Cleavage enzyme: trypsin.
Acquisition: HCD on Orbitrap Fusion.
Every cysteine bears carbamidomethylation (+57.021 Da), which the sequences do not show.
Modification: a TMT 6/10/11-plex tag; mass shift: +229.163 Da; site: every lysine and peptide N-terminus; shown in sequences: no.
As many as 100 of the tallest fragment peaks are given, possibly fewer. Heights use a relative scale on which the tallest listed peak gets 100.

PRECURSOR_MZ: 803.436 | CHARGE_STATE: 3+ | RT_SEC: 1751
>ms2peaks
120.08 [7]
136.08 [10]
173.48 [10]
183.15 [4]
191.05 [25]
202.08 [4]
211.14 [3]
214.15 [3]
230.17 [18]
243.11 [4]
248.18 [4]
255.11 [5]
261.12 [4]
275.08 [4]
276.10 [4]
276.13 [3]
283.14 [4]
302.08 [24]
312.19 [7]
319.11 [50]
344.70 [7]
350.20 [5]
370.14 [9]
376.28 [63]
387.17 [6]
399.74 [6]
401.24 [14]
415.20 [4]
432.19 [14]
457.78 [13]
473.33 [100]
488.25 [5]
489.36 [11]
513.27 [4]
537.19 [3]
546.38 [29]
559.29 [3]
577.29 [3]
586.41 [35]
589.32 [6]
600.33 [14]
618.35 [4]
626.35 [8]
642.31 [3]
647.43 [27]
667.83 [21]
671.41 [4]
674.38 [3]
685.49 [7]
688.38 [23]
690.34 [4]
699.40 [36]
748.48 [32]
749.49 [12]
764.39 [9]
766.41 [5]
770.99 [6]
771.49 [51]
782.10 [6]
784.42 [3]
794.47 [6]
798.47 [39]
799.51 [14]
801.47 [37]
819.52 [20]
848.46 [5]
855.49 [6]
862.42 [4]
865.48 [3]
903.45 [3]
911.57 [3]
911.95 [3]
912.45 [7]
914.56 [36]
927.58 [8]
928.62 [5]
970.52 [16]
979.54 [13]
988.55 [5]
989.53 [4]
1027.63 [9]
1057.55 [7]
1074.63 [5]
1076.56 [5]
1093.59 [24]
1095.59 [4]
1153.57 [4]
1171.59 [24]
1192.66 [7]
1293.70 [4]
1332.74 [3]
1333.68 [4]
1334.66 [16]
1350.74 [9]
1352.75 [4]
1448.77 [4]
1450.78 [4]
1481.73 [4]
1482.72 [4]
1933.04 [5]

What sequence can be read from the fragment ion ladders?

Precursor m/z 803.436, charge 3+, neutral mass 2407.286 Da.

The y ladder begins at 19.018 (water plus a proton) and is read from the C-terminus:
y1 376.28: +357.26 = K(+229.16)
y2 473.33: +97.05 = P
y3 586.41: +113.08 = L/I
y4 685.49: +99.08 = V
y6 927.58: +242.09 = a gap consistent with N + Q
What remains between the final y ion and the whole peptide (MH+)? 1480.71 = a gap that this step does not resolve

Take a proton (1.007) as the start and read the b series from the N-terminus:
b? 600.33: +599.32 = a gap that this step does not resolve
b? 699.40: +99.07 = V
b? 798.47: +99.07 = V
b? 855.49: +57.02 = G
b? 970.52: +115.03 = D
b? 1057.55: +87.03 = S
b? 1171.59: +114.04 = N
b? 1334.66: +163.07 = Y
b? 1481.73: +147.07 = F

Reading, N- to C-terminus: (599.32 Da)VVGDSNYF(242.09 Da)VLPK (unresolved stretches are given as masses). Read L as L or I.

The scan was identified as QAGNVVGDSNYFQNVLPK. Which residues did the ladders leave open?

599.32: (+229.16)-QAGN, 599.323 by calculation
242.09: QN, 242.102 by calculation
The whole peptide comes to 2407.290 Da, against 2407.286 measured.

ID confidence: near certain, 99%
Fragment assignments: 473.33 y2, 376.28 y1, 798.47 b6, 699.40 b5, 586.41 y3, 1171.59 b10, 230.17 whole tag, 1334.66 b11, 970.52 b8, 600.33 b4, 136.08 imm(Y), 927.58 y6, 1057.55 b9, 685.49 y4, 120.08 imm(F), 855.49 b7, 1481.73 b12, 243.11 AGN internal, 1153.57 b10-H2O, 671.41 a5